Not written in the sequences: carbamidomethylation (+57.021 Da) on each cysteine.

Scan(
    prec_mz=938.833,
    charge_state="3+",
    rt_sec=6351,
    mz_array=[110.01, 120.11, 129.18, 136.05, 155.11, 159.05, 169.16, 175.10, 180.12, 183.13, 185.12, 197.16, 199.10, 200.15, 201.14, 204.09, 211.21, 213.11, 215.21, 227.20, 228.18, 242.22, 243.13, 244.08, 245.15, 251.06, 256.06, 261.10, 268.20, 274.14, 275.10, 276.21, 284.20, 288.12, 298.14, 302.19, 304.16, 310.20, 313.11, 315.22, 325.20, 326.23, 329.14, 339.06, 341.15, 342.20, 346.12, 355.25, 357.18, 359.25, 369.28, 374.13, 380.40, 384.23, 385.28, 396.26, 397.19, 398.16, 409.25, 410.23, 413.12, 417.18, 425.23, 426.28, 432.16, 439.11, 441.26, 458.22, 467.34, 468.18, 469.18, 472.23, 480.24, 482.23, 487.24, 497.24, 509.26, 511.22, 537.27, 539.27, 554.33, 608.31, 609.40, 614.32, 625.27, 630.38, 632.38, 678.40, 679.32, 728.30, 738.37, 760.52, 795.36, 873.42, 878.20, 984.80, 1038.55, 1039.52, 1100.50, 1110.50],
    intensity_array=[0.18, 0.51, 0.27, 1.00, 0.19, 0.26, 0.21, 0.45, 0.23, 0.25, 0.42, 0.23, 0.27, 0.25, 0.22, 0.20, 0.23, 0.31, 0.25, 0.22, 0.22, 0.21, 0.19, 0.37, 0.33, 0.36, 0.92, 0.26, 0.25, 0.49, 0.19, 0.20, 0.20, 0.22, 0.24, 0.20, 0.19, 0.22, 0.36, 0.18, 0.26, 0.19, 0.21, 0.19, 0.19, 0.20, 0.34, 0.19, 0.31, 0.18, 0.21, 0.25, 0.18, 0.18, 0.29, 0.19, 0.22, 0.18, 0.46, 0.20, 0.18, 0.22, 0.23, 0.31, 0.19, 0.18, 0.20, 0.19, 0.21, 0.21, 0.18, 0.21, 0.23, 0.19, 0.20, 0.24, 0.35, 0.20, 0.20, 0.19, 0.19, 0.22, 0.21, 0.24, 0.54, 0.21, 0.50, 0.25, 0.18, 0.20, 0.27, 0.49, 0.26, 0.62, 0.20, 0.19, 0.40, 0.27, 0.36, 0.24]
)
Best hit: QAILALGAPGTFMTQDVNIIQSQIER [90%]
Modifications: none
Formula: C123H204N34O39S
Matched intensity: 19%
Bond coverage: 11 of 25
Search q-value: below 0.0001
Precursor neutral mass: 2813.477 Da
Order not shown by the fragments: Q1-I3, L6-A8, P9-V17, N18-I19, S22-Q23
Annotated peaks: y7+ (873.42), imm. F (120.11), y5+ (632.38), y6+ (760.52), y1+ (175.10), b3+ (313.11), y9+ (1100.50), b4+ (426.28), b8+ (738.37), y5-H2O+ (614.32), b5+ (497.24), b5-NH3+ (480.24), y3+ (417.18), y2+ (304.16)

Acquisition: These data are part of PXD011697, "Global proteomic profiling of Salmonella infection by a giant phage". This one is from Salmonella phage SPN3US. Experimental condition: material: cells; medium: M9CA medium with glucose. The protease here was trypsin. The data come from Orbitrap Fusion Lumos. Fragment tolerance: 0.5 m/z.